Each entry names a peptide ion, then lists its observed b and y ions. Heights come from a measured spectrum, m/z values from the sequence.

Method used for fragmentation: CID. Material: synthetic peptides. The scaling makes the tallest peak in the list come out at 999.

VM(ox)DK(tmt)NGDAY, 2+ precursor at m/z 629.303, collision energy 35
182.081 31 y1
247.111 62 b2
253.118 62 y2
360.202 62 b4++
362.138 62 b3
368.145 31 y3
417.223 62 b5++
425.167 62 y4
445.734 62 b6++
448.737 31 y6++
503.247 562 b7++
506.251 62 y7++
538.766 999 b8++
539.210 687 y5
579.769 437 y8++
719.396 156 b4
833.439 94 b5
890.460 62 b6
896.468 62 y6
1005.487 62 b7
1011.494 219 y7

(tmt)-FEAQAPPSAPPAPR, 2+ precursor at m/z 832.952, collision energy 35
272.172 20 y2
377.239 90 b1
440.262 20 y4
506.281 230 b2
537.314 290 y5
577.318 140 b3
608.352 60 y6
695.383 20 y7
705.377 470 b4
776.414 869 b5
792.436 70 y8
873.467 40 b6
889.489 999 y9
960.526 270 y10
1057.552 40 b8
1088.585 100 y11
1128.589 210 b9
1159.622 220 y12
1225.641 10 b10
1288.664 120 y13
1393.731 30 b12

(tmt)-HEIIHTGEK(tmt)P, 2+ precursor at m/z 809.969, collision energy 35
367.229 80 b1
473.328 110 y2
496.272 200 b2
602.371 10 y3
609.356 210 b3
659.393 110 y4
722.440 240 b4
752.438 999 b9++
760.440 150 y5
859.499 100 b5
897.499 230 y6
960.546 40 b6
1010.583 150 y7
1017.568 20 b7
1123.667 100 y8
1146.610 110 b8
1252.710 50 y9